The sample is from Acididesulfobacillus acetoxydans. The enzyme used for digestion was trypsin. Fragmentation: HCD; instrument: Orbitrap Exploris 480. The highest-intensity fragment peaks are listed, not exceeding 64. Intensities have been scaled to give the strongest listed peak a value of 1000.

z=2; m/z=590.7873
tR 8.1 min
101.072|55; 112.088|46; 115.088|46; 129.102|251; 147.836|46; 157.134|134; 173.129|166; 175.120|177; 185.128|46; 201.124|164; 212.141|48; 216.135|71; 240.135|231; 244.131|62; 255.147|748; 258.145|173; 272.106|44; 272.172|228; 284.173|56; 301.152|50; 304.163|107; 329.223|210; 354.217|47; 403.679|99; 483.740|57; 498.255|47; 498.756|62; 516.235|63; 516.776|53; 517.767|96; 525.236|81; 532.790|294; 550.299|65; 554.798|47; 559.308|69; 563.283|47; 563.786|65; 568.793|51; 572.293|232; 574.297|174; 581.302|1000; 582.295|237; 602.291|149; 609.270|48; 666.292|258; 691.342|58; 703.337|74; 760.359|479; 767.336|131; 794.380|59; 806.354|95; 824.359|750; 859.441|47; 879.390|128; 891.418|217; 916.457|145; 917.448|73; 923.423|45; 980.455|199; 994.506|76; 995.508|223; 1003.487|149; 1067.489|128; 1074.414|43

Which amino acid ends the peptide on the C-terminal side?
Arginine, symbol R.

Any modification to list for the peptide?
Yes, it is modified: oxidation on M11.

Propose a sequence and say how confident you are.
ISGVGTGTDAM(ox)R (prob. 0.99)

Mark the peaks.
175.12 -> y1, 609.27 -> y5, 666.29 -> y6, 767.34 -> y7, 824.36 -> y8, 923.42 -> y9, 980.46 -> y10, 1067.49 -> y11, 201.12 -> b2, 258.15 -> b3, 572.29 -> b7, 602.29 -> y6-CH4SO, 703.34 -> y7-CH4SO, 760.36 -> y8-CH4SO, 806.35 -> y8-H2O, 403.68 -> y8-H2O^2+, 916.46 -> y10-CH4SO, 1003.49 -> y11-CH4SO, 525.24 -> y11-H2O^2+, 240.14 -> b3-H2O, 173.13 -> a2, 244.13 -> SGV internal, 301.15 -> SGVG internal, 112.09 -> imm R-NH3